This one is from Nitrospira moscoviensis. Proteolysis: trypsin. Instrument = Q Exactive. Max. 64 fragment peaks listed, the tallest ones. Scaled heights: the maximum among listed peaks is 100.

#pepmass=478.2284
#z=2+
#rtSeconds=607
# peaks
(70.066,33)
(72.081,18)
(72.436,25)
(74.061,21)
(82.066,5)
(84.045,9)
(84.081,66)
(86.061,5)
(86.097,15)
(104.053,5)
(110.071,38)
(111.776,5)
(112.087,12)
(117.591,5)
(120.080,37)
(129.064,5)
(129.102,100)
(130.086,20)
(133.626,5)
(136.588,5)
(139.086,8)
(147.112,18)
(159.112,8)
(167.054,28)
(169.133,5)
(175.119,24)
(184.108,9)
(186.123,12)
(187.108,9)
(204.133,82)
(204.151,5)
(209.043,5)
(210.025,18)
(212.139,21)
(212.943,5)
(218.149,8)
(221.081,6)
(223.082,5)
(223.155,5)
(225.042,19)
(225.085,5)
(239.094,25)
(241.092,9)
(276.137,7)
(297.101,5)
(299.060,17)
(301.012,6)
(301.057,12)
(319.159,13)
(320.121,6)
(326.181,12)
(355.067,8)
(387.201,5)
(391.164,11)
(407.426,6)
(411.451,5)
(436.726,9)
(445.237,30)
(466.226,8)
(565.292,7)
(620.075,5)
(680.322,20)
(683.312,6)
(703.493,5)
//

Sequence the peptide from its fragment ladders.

The precursor ion (m/z 478.2284, charge 2+) has a neutral mass of 954.442 Da.

y series (read from the C-terminus; start 19.018, water plus a proton):
y1 147.112: +128.094 = K
y2 204.133: +57.021 = G
y3 319.159: +115.026 = D
y4 466.226: +147.067 = F
y5 565.292: +99.066 = V
y6 680.322: +115.030 = D
Last y ion to MH+: 275.13 = a gap, perhaps F + Q, or K + M(+15.99)

We read the b series from the N-terminus, starting from a proton (1.007):
b2 276.137: +275.130 = a gap, perhaps F + Q, or K + M(+15.99)
b3 391.164: +115.027 = D

Combined: [gap 275.130]DVFDGK. These steps give only the mass of each gap.

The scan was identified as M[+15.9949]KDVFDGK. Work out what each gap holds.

M[+15.9949]K weighs 275.130, for the gap of 275.130.
Calculated mass 954.448 Da; observed 954.442 Da.

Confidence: 0.99
Labelled peaks: 147.112 (y1); 204.133 (y2); 319.159 (y3); 466.226 (y4); 565.292 (y5); 680.322 (y6); 276.137 (b2); 391.164 (b3); 129.102 (y1-H2O); 130.086 (y1-NH3); 186.123 (y2-H2O); 187.108 (y2-NH3); 212.139 (b2-CH4SO); 320.121 (internal FDG); 72.081 (V immonium); 84.081 (K-NH3 immonium); 104.053 (M immonium); 120.080 (F immonium)